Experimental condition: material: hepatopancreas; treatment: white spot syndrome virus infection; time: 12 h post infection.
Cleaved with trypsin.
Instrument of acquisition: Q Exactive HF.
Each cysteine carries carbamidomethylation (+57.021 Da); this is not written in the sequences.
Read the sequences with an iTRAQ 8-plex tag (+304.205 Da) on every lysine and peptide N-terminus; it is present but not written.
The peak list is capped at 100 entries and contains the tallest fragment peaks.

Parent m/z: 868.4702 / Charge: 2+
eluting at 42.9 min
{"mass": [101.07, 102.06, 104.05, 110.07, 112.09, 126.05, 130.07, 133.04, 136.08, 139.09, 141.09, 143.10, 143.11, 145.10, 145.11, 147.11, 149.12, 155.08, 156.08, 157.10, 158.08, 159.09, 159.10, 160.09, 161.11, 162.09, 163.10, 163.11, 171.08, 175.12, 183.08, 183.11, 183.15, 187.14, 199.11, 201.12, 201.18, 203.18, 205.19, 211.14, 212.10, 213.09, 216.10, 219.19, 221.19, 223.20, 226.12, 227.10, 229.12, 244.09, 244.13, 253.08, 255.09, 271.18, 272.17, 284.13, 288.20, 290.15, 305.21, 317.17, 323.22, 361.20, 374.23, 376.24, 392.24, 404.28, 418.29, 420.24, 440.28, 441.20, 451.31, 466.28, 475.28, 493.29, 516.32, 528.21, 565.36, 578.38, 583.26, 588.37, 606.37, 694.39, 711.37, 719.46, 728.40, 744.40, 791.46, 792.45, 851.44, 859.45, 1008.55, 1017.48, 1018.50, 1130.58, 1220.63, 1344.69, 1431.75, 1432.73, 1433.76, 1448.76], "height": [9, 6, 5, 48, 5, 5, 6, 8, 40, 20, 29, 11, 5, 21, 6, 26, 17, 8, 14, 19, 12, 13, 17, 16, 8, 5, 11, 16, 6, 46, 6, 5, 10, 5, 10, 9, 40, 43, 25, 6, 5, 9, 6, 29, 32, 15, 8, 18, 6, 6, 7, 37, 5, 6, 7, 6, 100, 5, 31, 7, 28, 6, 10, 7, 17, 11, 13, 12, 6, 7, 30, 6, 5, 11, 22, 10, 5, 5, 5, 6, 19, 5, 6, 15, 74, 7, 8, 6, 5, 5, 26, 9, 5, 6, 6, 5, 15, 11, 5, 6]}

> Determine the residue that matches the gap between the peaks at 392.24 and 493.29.
Measured gap 101.05 versus residue mass 101.05: a match to threonine (T).

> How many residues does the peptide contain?
It has 13 residues.

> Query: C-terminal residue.
The residue is arginine (R).

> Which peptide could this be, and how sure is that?
1. STLISSDPDLDLR - 0.99

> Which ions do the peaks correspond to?
112.09 -> imm. R-NH3, 175.12 -> y1, 271.18 -> y2-NH3, 288.20 -> y2, 392.24 -> b1, 441.20 -> internal DPDL, 475.28 -> b2-H2O, 493.29 -> b2, 516.32 -> y4, 578.38 -> a3, 588.37 -> b3-H2O, 606.37 -> b3, 711.37 -> y6-NH3, 719.46 -> b4, 728.40 -> y6, 1008.55 -> b7, 1017.48 -> y9, 1130.58 -> y10, 1220.63 -> b9, 1344.69 -> y12, 1448.76 -> b11

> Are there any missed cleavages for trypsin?
None were missed.

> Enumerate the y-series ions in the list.
y1, y2, y4, y6, y9, y10 and y12.